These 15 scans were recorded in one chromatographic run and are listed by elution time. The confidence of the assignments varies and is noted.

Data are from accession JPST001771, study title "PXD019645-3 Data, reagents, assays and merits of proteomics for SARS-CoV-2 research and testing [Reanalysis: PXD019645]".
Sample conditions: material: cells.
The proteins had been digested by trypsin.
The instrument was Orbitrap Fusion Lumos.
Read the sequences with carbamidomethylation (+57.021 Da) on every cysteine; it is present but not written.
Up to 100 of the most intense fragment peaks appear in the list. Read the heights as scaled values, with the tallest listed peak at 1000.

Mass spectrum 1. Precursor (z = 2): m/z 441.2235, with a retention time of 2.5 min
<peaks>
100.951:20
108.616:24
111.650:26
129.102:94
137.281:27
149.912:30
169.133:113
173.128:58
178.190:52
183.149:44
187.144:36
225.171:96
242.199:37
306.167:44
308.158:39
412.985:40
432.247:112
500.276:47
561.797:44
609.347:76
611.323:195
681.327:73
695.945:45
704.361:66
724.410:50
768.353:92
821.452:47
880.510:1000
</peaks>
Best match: unassigned

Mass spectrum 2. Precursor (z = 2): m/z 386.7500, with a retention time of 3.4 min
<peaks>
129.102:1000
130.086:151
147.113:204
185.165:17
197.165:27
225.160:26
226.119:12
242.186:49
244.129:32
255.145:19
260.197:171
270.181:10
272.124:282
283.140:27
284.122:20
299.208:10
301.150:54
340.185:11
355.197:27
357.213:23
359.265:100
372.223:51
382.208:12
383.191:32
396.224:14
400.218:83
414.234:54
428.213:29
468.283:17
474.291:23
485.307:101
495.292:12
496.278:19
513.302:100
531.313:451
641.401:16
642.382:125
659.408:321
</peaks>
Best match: LGKDVLK
Conf.: likely
Alternative assignments: LKGDVLK (unlikely)
Two adjacent residues could be the other way round.
Peak annotations for the leading candidate: [(129.102, "y1-H2O"), (130.086, "y1-NH3"), (147.113, "y1"), (242.186, "y2-H2O"), (260.197, "y2"), (299.208, "b3"), (301.150, "internal GKD"), (359.265, "y3"), (396.224, "b4-H2O"), (400.218, "internal GKDV"), (414.234, "b4"), (474.291, "y4"), (485.307, "a5"), (495.292, "b5-H2O"), (496.278, "b5-NH3"), (513.302, "b5"), (641.401, "y6-H2O"), (642.382, "y6-NH3"), (659.408, "y6")]

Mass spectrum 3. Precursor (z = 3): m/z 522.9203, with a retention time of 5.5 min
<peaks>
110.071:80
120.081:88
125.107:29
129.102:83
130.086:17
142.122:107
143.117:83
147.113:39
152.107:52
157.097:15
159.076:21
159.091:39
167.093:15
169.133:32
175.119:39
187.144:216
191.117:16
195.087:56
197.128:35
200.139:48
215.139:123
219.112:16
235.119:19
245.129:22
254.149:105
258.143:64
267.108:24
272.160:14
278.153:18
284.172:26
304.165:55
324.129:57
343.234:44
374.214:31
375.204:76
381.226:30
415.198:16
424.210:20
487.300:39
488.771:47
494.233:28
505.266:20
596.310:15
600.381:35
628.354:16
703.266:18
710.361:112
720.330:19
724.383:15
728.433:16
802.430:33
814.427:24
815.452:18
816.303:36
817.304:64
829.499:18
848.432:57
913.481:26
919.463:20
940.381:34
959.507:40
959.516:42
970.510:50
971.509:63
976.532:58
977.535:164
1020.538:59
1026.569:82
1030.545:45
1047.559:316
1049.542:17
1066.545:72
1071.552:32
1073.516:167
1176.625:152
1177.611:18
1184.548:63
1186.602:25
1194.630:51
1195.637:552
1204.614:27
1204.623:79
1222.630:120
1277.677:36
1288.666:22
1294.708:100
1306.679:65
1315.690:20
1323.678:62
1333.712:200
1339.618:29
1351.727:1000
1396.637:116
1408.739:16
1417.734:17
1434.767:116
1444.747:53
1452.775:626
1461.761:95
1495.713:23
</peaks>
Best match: AVGHEPEHWSVYR
Conf.: probable
PTMs: none
Formula: C71H99N21O20
Precursor mass error: +1.0 ppm
Share of listed intensity explained: 12%
Bonds covered: 7 of 12
Order not fixed by the main ion series: H4-E5, P6-E7, W9-Y12
Peak annotations: [(110.071, "immonium H"), (143.117, "a2"), (159.091, "immonium W"), (175.119, "y1"), (200.139, "a3"), (424.210, "y6++"), (494.233, "b5"), (710.361, "y5"), (720.330, "b7"), (1073.516, "y8"), (1184.548, "y9-H2O"), (1339.618, "y10"), (1396.637, "y11"), (1495.713, "y12")]

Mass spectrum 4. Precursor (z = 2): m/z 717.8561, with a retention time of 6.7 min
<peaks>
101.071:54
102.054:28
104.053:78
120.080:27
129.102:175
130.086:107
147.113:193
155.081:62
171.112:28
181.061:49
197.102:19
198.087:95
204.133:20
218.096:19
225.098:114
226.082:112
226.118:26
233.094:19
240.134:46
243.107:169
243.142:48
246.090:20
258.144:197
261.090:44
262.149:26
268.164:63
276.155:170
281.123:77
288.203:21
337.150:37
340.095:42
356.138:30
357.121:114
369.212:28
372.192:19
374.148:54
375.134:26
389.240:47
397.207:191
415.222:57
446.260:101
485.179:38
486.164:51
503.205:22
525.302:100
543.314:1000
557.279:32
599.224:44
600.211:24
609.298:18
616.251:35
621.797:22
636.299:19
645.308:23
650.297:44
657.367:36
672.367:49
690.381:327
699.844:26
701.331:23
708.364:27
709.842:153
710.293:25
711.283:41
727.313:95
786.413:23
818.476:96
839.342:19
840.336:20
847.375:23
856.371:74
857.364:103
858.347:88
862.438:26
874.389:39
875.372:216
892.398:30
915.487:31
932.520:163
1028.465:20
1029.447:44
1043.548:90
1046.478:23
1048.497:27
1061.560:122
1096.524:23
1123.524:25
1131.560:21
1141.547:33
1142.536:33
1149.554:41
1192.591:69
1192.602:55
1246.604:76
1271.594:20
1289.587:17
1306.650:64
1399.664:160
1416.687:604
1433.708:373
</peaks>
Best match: QNMENKFPGLEK
Conf.: confident
PTMs: none
Formula: C62H99N17O20S
Precursor mass error: +0.2 ppm
Share of listed intensity explained: 63%
Bonds covered: 11 of 11
Order not fixed by the main ion series: none
Peak annotations: [(101.071, "a1"), (102.054, "immonium E"), (104.053, "immonium M"), (120.080, "immonium F"), (129.102, "y1-H2O"), (130.086, "y1-NH3"), (147.113, "y1"), (155.081, "internal PG"), (171.112, "internal GL"), (218.096, "internal NM-CO"), (225.098, "b2-H2O"), (226.082, "b2-NH3"), (233.094, "internal ME-CO"), (243.107, "b2"), (246.090, "internal NM"), (258.144, "y2-H2O"), (261.090, "internal ME"), (268.164, "internal PGL"), (276.155, "y2"), (356.138, "b3-H2O"), (357.121, "b3-NH3"), (374.148, "b3"), (375.134, "internal NME"), (389.240, "y3"), (397.207, "internal PGLE"), (446.260, "y4"), (485.179, "b4-H2O"), (486.164, "b4-NH3"), (525.302, "y5-H2O"), (543.314, "y5"), (599.224, "b5-H2O"), (600.211, "b5-NH3"), (645.308, "y11-NH3++"), (672.367, "y6-H2O"), (690.381, "y6"), (727.313, "b6-H2O"), (818.476, "y7"), (874.389, "b7-H2O"), (875.372, "b7-NH3"), (892.398, "b7"), (915.487, "y8-NH3"), (932.520, "y8"), (1028.465, "b9-H2O"), (1029.447, "b9-NH3"), (1043.548, "y9-H2O"), (1046.478, "b9"), (1061.560, "y9"), (1141.547, "b10-H2O"), (1142.536, "b10-NH3"), (1192.602, "y10"), (1306.650, "y11")]

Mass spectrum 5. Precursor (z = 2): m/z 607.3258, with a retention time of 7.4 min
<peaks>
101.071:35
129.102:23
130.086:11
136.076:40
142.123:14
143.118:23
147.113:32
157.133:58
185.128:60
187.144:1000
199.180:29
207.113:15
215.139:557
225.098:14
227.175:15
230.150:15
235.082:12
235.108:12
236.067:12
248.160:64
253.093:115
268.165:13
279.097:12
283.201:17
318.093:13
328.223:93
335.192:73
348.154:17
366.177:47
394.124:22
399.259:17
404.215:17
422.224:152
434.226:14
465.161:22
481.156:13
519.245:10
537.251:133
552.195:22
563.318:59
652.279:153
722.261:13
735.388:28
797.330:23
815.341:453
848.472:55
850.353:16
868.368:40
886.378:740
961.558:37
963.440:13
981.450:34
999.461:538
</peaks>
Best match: DHILSTLGETK
Conf.: probable
PTMs: none
Formula: C52H88N14O19
Precursor mass error: +1.7 ppm
Share of listed intensity explained: 9%
Bonds covered: 6 of 10
Order not fixed by the main ion series: D1-H2, S5-L7, G8-E9
Peak annotations: [(129.102, "y1-H2O"), (130.086, "y1-NH3"), (147.113, "y1"), (225.098, "a2"), (230.150, "y2-H2O"), (235.082, "b2-H2O"), (248.160, "y2"), (253.093, "b2"), (366.177, "b3"), (434.226, "y4"), (735.388, "y7"), (848.472, "y8"), (961.558, "y9")]

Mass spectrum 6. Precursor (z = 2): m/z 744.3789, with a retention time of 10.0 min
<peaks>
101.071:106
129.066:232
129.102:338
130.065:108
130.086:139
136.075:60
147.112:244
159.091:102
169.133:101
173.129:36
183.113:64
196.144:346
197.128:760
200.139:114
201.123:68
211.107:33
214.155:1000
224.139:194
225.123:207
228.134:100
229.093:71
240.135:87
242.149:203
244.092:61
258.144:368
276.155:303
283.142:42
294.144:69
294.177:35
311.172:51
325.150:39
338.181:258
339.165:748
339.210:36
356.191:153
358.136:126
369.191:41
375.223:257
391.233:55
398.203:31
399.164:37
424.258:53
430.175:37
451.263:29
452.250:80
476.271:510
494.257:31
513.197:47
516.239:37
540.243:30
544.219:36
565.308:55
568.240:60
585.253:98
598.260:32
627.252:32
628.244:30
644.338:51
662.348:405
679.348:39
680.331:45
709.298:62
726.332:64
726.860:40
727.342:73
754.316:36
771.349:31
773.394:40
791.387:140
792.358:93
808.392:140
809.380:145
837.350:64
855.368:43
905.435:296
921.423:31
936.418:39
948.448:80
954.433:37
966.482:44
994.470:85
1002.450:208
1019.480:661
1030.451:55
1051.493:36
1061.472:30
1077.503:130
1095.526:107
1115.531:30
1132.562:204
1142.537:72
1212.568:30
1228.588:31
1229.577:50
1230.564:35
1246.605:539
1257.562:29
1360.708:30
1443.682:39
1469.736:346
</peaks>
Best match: QINLNNEWTVEK
Conf.: confident
PTMs: none
Formula: C65H102N18O22
Precursor mass error: +1.1 ppm
Share of listed intensity explained: 68%
Bonds covered: 10 of 11
Order not fixed by the main ion series: Q1-I2
Peak annotations: [(101.071, "a1"), (129.102, "y1-H2O"), (130.086, "y1-NH3"), (147.112, "y1"), (159.091, "immonium W"), (173.129, "internal TV-CO"), (183.113, "internal TV-H2O"), (200.139, "internal IN-CO"), (201.123, "internal TV"), (214.155, "a2"), (224.139, "b2-H2O"), (225.123, "b2-NH3"), (228.134, "internal IN"), (229.093, "internal NN"), (242.149, "b2"), (244.092, "internal NE"), (258.144, "y2-H2O"), (276.155, "y2"), (338.181, "b3-H2O"), (339.165, "b3-NH3"), (356.191, "b3"), (358.136, "internal NNE"), (375.223, "y3"), (451.263, "b4-H2O"), (452.250, "b4-NH3"), (476.271, "y4"), (565.308, "b5-H2O"), (644.338, "y5-H2O"), (662.348, "y5"), (679.348, "b6-H2O"), (680.331, "b6-NH3"), (791.387, "y6"), (808.392, "b7-H2O"), (809.380, "b7-NH3"), (905.435, "y7"), (994.470, "b8-H2O"), (1002.450, "y8-NH3"), (1019.480, "y8"), (1095.526, "b9-H2O"), (1115.531, "y9-NH3"), (1132.562, "y9"), (1228.588, "y10-H2O"), (1229.577, "y10-NH3"), (1246.605, "y10")]

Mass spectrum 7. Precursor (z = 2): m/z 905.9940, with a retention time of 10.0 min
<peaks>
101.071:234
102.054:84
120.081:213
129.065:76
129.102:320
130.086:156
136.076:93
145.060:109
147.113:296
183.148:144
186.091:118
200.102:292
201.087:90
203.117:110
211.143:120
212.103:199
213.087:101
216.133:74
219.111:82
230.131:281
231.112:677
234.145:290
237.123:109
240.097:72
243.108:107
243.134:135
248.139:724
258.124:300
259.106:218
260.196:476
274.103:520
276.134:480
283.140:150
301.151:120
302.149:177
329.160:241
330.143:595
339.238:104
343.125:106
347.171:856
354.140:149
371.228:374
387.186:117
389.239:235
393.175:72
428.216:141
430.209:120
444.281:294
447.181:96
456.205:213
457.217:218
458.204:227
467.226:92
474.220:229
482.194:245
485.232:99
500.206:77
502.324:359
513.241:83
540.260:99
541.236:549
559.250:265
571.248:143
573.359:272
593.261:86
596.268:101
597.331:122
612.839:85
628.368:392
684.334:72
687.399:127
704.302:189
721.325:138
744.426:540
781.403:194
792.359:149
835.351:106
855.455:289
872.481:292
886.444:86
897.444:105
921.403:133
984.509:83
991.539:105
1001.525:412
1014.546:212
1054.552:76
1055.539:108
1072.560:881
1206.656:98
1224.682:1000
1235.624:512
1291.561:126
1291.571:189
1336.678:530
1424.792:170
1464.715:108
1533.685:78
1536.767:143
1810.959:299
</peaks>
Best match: SGEISLPIKEEPSPISK
Conf.: confident
PTMs: none
Formula: C80H135N19O28
Precursor mass error: +0.6 ppm
Share of listed intensity explained: 20%
Bonds covered: 11 of 16
Order not fixed by the main ion series: S1-G2, P7-I8, P12-S13, P14-I15
Peak annotations: [(102.054, "immonium E"), (129.102, "y1-H2O"), (130.086, "y1-NH3"), (145.060, "b2"), (147.113, "y1"), (216.133, "y2-H2O"), (234.145, "y2"), (274.103, "b3"), (387.186, "b4"), (444.281, "y4"), (456.205, "b5-H2O"), (474.220, "b5"), (612.839, "y11++"), (628.368, "y6"), (886.444, "y8"), (1014.546, "y9"), (1224.682, "y11"), (1424.792, "y13")]

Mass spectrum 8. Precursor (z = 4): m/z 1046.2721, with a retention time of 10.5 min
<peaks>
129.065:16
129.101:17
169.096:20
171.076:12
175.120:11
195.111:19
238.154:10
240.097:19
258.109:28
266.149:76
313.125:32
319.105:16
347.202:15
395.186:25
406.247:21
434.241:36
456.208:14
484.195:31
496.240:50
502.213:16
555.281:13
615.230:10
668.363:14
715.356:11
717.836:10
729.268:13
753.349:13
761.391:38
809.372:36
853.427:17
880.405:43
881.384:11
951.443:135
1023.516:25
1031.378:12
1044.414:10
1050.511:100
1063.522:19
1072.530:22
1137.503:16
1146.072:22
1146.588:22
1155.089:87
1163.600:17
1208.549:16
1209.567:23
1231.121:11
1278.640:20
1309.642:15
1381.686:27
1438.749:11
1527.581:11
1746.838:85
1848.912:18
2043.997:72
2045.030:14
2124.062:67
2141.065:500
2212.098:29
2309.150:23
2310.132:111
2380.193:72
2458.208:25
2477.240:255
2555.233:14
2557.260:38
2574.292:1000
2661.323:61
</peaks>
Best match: not identified

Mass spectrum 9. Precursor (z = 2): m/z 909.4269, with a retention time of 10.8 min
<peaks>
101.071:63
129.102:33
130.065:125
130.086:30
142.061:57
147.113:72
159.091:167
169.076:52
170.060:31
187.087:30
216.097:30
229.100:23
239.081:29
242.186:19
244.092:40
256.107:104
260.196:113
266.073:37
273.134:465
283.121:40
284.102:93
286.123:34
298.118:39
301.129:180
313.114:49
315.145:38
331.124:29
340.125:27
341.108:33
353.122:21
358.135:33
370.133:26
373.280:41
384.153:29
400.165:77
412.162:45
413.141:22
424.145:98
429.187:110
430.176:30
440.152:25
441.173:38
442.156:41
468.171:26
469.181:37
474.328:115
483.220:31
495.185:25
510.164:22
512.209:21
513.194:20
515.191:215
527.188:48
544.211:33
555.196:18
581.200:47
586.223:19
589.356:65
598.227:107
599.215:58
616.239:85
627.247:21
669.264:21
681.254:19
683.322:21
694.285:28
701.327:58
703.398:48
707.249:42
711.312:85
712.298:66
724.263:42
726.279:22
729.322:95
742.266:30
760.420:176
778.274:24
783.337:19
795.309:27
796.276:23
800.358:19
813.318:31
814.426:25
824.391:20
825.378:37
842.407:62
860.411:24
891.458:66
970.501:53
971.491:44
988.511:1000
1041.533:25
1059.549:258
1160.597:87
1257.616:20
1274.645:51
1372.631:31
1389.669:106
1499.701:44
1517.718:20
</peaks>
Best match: NWQDNTAPMGNDTILK
Conf.: confident
PTMs: none
Formula: C77H120N22O27S
Precursor mass error: -1.2 ppm
Share of listed intensity explained: 67%
Bonds covered: 14 of 15
Order not fixed by the main ion series: N1-W2
Peak annotations: [(101.071, "immonium Q"), (129.102, "y1-H2O"), (130.086, "y1-NH3"), (147.113, "y1"), (159.091, "immonium W"), (216.097, "internal NT"), (229.100, "internal PM"), (242.186, "y2-H2O"), (244.092, "internal QD"), (260.196, "y2"), (273.134, "a2"), (283.121, "b2-H2O"), (284.102, "b2-NH3"), (286.123, "internal PMG"), (301.129, "b2"), (313.114, "internal DNT-H2O"), (315.145, "internal WQ"), (331.124, "internal DNT"), (358.135, "internal QDN"), (373.280, "y3"), (400.165, "internal PMGN"), (412.162, "b3-NH3"), (429.187, "b3"), (474.328, "y4"), (515.191, "internal PMGND"), (527.188, "b4-NH3"), (544.211, "b4"), (589.356, "y5"), (616.239, "internal PMGNDT"), (703.398, "y6"), (760.420, "y7"), (813.318, "b7-NH3"), (891.458, "y8"), (970.501, "y9-H2O"), (971.491, "y9-NH3"), (988.511, "y9"), (1041.533, "y10-H2O"), (1059.549, "y10"), (1160.597, "y11"), (1257.616, "y12-NH3"), (1274.645, "y12"), (1372.631, "y13-NH3"), (1389.669, "y13"), (1499.701, "y14-H2O"), (1517.718, "y14")]

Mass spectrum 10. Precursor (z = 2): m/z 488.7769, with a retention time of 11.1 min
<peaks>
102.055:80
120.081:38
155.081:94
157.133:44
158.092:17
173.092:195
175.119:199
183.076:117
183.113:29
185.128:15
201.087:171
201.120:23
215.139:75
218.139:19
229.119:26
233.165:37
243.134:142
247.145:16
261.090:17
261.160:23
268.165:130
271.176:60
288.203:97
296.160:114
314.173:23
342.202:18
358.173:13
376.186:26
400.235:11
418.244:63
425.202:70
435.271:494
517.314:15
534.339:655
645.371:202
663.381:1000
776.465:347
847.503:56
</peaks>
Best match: EAIEVFIR
Conf.: confident
PTMs: none
Formula: C45H73N11O13
Precursor mass error: +0.3 ppm
Share of listed intensity explained: 93%
Bonds covered: 7 of 7
Order not fixed by the main ion series: none
Peak annotations: [(102.055, "a1"), (120.081, "immonium F"), (157.133, "internal AI-CO"), (158.092, "y1-NH3"), (173.092, "a2"), (175.119, "y1"), (183.076, "b2-H2O"), (185.128, "internal AI"), (201.087, "b2"), (215.139, "internal IE-CO"), (229.119, "internal EV"), (233.165, "internal FI-CO"), (243.134, "internal IE"), (247.145, "internal VF"), (261.160, "internal FI"), (271.176, "y2-NH3"), (288.203, "y2"), (296.160, "b3-H2O"), (314.173, "b3"), (342.202, "internal IEV"), (358.173, "internal EVF-H2O"), (376.186, "internal EVF"), (418.244, "y3-NH3"), (425.202, "b4-H2O"), (435.271, "y3"), (517.314, "y4-NH3"), (534.339, "y4"), (645.371, "y5-H2O"), (663.381, "y5"), (776.465, "y6"), (847.503, "y7")]

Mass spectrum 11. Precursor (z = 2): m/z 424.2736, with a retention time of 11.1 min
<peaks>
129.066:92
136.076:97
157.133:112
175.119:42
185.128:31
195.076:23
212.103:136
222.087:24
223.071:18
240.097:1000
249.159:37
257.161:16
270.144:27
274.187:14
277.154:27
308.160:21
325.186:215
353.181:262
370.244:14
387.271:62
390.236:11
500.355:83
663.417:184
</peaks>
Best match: ALYLLVR
Conf.: confident
PTMs: none
Formula: C41H70N10O9
Precursor mass error: -0.1 ppm
Share of listed intensity explained: 26%
Bonds covered: 5 of 6
Order not fixed by the main ion series: A1-L2
Peak annotations: [(136.076, "immonium Y"), (157.133, "a2"), (175.119, "y1"), (185.128, "b2"), (257.161, "y2-NH3"), (274.187, "y2"), (370.244, "y3-NH3"), (387.271, "y3"), (390.236, "internal LYL"), (500.355, "y4"), (663.417, "y5")]

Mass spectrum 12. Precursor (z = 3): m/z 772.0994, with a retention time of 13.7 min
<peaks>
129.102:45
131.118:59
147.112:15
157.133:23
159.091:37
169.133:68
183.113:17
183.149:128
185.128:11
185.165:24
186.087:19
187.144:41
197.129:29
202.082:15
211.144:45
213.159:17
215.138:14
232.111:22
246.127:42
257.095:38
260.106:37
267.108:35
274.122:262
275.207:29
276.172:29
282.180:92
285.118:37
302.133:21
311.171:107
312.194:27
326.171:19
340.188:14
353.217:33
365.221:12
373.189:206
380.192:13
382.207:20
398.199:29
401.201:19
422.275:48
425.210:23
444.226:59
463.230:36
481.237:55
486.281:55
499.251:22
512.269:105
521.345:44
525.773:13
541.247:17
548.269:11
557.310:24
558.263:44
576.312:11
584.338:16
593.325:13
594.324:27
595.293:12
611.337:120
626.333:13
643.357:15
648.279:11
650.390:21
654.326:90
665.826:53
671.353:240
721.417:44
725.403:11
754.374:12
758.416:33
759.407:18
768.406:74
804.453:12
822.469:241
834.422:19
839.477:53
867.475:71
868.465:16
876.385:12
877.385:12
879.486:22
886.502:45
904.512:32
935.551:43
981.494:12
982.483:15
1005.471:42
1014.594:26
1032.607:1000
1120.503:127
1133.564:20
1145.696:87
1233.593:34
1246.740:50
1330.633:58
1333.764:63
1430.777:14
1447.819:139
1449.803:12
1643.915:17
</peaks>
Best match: no peptide assigned

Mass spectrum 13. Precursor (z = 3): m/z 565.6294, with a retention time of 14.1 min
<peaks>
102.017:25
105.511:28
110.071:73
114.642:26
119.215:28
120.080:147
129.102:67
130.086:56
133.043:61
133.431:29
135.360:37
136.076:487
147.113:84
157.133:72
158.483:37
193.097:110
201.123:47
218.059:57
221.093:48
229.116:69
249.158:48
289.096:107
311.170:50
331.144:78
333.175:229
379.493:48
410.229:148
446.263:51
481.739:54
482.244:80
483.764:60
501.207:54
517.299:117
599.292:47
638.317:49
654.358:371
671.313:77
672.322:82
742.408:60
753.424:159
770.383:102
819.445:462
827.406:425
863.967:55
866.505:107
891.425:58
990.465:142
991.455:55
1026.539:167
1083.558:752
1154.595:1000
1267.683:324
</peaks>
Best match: unknown

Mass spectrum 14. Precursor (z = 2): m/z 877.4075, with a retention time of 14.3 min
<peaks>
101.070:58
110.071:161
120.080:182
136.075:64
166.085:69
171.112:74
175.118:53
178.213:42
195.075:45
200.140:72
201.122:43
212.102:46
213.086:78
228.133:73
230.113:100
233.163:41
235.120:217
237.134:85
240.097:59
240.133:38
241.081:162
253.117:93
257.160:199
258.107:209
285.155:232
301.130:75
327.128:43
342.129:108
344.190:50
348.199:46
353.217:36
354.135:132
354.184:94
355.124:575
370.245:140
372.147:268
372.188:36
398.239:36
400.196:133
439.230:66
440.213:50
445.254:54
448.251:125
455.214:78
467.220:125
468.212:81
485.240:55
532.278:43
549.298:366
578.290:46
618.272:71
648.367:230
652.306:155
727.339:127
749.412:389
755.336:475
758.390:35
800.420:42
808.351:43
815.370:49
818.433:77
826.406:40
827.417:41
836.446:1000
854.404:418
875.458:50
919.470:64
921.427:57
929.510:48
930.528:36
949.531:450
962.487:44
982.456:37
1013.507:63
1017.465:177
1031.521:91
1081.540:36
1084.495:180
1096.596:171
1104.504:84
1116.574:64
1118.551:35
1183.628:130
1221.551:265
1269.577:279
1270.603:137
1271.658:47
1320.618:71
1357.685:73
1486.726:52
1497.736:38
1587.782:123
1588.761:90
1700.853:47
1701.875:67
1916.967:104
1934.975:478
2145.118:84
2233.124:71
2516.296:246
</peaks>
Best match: unassigned

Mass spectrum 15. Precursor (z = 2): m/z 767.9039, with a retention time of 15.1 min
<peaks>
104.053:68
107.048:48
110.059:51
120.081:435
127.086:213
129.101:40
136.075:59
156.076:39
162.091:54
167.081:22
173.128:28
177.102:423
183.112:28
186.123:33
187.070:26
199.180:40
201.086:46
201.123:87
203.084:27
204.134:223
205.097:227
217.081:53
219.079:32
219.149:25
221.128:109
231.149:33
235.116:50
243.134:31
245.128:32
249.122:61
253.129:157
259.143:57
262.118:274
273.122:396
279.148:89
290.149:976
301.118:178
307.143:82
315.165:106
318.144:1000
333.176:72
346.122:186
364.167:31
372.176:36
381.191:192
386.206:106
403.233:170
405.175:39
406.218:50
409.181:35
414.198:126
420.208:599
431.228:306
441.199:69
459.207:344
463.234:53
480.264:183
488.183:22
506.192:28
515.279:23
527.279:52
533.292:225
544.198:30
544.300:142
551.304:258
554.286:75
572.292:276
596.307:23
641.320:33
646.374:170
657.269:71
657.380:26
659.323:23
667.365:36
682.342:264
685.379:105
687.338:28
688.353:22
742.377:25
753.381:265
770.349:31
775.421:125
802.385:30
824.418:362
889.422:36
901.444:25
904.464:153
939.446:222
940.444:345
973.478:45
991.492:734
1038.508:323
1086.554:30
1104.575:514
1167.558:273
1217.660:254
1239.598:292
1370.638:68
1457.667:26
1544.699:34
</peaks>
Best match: no confident match